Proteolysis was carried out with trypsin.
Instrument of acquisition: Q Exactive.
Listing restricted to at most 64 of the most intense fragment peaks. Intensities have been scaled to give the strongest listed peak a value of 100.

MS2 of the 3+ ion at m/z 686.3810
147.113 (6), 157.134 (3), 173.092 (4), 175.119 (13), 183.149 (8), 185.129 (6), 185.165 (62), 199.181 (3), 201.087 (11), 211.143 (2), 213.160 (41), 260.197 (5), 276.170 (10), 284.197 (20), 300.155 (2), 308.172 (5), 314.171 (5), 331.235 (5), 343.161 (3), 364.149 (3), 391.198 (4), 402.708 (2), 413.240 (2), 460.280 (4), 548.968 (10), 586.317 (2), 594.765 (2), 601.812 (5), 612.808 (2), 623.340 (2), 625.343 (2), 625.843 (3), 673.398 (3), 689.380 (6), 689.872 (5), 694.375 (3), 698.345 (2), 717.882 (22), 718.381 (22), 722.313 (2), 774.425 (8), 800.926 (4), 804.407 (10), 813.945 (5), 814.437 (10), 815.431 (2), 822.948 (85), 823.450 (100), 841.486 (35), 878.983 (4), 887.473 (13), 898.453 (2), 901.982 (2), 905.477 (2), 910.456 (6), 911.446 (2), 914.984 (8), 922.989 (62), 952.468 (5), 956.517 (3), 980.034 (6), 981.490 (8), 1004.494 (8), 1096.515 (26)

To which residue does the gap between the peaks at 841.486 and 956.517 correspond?
They sit 115.031 apart, and that matches aspartate (D) (residue mass 115.027).

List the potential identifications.
VIAEPLGGAHRDPAAAAATIR (0.99)

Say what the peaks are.
y1+	175.119
y7+	673.398
y9+	841.486
y10+	956.517
y12++	625.343
y14++	689.380
y15++	717.882
y16++	774.425
y17++	822.948
y18++	887.473
y19++	922.989
b2+	213.160
b3+	284.197
b4+	413.240
y17-H2O++	813.945
y17-NH3++	814.437
a2+	185.165
int IA-CO	157.134
int AT	173.092
int PL-CO	183.149
int IA	185.129
int AE	201.087
int PL	211.143
int IAE	314.171
y12++ 13C	625.843
y15++ 13C	718.381
y17++ 13C	823.450

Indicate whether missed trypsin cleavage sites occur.
Uncut after R11; total 1.

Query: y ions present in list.
y1, y7, y9, y10, y12, y14, y15, y16, y17, y18 and y19.

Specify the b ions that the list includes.
b2, b3 and b4.